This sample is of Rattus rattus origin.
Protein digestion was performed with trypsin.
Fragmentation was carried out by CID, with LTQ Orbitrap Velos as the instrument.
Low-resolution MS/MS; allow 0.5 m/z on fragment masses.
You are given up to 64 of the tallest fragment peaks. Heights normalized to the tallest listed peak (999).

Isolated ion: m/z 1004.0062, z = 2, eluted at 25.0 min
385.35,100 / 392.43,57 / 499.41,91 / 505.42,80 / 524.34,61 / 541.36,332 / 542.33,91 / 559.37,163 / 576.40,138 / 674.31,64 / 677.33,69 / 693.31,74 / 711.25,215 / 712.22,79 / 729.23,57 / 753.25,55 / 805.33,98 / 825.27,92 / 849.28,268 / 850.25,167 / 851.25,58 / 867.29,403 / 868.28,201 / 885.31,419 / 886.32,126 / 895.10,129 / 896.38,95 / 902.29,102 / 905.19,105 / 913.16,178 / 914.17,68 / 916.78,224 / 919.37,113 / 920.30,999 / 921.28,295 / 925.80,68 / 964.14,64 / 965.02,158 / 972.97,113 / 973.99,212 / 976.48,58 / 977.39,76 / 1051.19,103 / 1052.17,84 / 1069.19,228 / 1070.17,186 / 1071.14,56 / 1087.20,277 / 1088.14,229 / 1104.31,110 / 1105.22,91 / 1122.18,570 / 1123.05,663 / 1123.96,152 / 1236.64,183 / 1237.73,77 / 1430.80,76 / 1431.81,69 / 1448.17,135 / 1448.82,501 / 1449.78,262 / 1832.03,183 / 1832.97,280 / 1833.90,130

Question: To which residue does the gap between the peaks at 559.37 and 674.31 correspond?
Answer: Gap: 114.94 | Match: aspartate (D) | Residue mass: 115.03

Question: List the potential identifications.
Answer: (itraq8)-SLATQDSDNPDLRDR - 0.99

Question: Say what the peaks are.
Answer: 559.37 y4 | 674.31 y5 | 885.31 y7 | 392.43 b1 | 505.42 b2 | 576.40 b3 | 677.33 b4 | 805.33 b5 | 920.30 b6 | 1236.64 b9 | 1448.82 b11 | 1832.97 b14 | 541.36 y4-H2O | 753.25 y6-H2O | 1430.80 b11-H2O | 542.33 y4-H2O 13C | 886.32 y7 13C | 921.28 b6 13C | 1237.73 b9 13C | 1449.78 b11 13C | 1833.90 b14 13C

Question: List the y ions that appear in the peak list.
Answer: y4, y5 and y7.

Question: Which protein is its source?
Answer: AP-1 complex subunit beta-1 (Ap1b1, P52303, Rattus norvegicus), residues 508 to 522; it is shared, with other genes numbering 1.

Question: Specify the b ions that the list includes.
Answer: b1, b2, b3, b4, b5, b6, b9, b11 and b14.